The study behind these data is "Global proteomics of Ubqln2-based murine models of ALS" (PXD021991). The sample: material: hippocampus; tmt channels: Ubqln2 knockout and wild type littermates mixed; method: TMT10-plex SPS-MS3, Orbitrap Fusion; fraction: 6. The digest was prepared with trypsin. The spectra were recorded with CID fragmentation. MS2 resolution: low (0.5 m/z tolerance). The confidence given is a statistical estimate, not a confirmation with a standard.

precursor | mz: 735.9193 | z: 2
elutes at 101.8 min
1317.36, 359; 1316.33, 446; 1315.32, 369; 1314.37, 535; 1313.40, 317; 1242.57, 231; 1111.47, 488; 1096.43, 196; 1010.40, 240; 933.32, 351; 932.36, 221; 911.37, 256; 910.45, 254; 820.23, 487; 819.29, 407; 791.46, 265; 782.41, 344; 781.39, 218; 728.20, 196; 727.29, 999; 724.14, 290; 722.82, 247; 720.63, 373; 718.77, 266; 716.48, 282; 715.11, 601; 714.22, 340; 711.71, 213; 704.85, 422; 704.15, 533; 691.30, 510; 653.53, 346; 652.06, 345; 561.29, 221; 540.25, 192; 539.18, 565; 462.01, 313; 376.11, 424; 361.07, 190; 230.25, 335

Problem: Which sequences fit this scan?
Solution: [TMT6plex]-MTVEEIYK[TMT6plex], 99%

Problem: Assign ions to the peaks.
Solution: 376.11 -> y1 +K[TMT6plex]; 539.18 -> y2 +Y; 781.39 -> y4 +EI; 910.45 -> y5 +E; 361.07 -> b1 +[TMT6plex]-M; 462.01 -> b2 +T; 561.29 -> b3 +V; 819.29 -> b5 +EE; 932.36 -> b6 +I; 540.25 -> y2 isotope

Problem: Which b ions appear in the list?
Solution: b1, b2, b3, b5 and b6.